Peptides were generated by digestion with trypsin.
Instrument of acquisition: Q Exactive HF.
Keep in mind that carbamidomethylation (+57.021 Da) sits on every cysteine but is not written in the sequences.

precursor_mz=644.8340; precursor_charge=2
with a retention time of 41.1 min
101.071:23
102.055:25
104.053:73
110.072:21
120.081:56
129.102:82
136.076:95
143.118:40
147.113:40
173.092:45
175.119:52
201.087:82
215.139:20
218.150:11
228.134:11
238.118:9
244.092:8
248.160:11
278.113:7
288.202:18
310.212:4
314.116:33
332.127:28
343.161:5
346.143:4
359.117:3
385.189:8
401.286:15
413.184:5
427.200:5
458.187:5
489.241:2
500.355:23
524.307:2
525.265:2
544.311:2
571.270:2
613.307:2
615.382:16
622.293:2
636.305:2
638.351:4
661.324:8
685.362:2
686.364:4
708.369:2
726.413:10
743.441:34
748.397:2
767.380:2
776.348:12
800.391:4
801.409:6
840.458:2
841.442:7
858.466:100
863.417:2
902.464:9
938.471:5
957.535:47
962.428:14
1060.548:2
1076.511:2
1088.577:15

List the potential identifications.
EAMVDQDVILR (very high)

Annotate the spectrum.
101.071: immonium Q
102.055: a1
104.053: immonium M
173.092: a2
175.119: y1
201.087: b2
244.092: int(DQ)
288.202: y2
314.116: b3-H2O
332.127: b3
343.161: int(VDQ)
346.143: int(MVD)
359.117: int(DQD)
401.286: y3
413.184: b4-H2O
458.187: int(VDQD)
500.355: y4
615.382: y5
726.413: y6-NH3
743.441: y6
840.458: y7-H2O
841.442: y7-NH3
858.466: y7
957.535: y8
1088.577: y9

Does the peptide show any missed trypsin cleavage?
The peptide contains none.